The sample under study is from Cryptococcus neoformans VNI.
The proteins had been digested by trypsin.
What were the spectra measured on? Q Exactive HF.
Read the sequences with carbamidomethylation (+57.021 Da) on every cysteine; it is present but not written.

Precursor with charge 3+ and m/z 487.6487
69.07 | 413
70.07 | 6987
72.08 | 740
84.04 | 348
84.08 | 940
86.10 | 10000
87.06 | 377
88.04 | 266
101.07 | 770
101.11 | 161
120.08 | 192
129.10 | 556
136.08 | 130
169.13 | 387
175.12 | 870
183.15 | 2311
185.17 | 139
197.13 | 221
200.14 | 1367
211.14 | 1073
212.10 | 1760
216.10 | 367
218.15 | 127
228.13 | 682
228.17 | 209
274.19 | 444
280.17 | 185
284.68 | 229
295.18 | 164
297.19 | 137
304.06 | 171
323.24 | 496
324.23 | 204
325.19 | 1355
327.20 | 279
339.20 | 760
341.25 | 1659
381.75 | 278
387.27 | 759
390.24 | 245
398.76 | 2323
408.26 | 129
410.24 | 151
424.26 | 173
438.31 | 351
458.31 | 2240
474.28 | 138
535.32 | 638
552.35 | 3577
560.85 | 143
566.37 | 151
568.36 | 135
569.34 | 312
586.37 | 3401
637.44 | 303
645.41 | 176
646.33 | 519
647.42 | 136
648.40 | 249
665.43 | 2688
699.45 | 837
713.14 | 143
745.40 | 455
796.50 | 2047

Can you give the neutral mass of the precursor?
In daltons, 1459.924, from (m/z − 1.00728) × 3.

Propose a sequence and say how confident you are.
KLVPNIPLQALVR, secure, 98%

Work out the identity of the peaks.
Imm-P 70.07, Imm-V 72.08, Imm-Q-NH3 84.04, Imm-K-NH3 84.08, Imm-L/I 86.10, Imm-N 87.06, Imm-Q 101.07, a1 101.11, int(VP-CO) 169.13, y1 175.12, int(VP) 197.13, int(NI-CO) 200.14, b4-NH3^2 211.14, int(PN) 212.10, int(NI) 228.13, y2 274.19, b3-H2O 323.24, b3-NH3 324.23, int(PNI) 325.19, int(PLQ) 339.20, b3 341.25, b7^2 381.75, y3 387.27, y7-NH3^2 390.24, y7^2 398.76, int(PLQA) 410.24, int(LVPN) 424.26, b4 438.31, y4 458.31, b5-NH3 535.32, b5 552.35, y10^2 560.85, y5-NH3 569.34, y5 586.37, a6 637.44, b6-H2O 647.42, b6-NH3 648.40, b6 665.43, y6 699.45, y7 796.50